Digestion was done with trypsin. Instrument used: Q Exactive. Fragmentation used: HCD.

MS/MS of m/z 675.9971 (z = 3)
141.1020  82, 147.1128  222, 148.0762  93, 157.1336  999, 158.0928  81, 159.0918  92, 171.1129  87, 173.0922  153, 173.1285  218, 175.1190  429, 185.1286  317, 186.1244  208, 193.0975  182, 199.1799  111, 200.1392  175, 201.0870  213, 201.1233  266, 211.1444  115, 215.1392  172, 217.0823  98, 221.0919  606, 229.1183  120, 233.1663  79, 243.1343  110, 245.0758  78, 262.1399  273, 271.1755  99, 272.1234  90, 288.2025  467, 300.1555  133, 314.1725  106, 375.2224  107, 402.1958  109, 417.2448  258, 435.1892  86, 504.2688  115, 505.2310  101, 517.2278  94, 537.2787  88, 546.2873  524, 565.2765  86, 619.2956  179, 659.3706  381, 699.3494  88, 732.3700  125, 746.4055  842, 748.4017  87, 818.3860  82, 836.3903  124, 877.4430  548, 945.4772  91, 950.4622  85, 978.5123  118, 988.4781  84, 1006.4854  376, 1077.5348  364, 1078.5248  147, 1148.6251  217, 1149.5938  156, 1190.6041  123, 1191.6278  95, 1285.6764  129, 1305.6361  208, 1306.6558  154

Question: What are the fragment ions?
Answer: 157.1336 LA-CO internal, 158.0928 y1-NH3, 173.0922 AE-CO internal, 173.1285 SL-CO internal, 175.1190 y1, 185.1286 LA internal, 186.1244 GK internal, 193.0975 a2, 201.0870 AE internal, 201.1233 SL internal, 215.1392 LE-CO internal, 217.0823 DT internal, 221.0919 b2, 229.1183 DL internal, 243.1343 LE internal, 271.1755 y2-NH3, 272.1234 GVD internal, 288.2025 y2, 300.1555 DLA internal, 314.1725 LAE internal, 402.1958 DTGK internal, 417.2448 y3, 435.1892 b4, 546.2873 y4, 659.3706 y5, 746.4055 y6, 877.4430 y7, 988.4781 y8-H2O, 1006.4854 y8, 1190.6041 y10, 1305.6361 y11

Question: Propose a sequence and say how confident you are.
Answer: YGVDTGKDLAEMSLEELR (99%)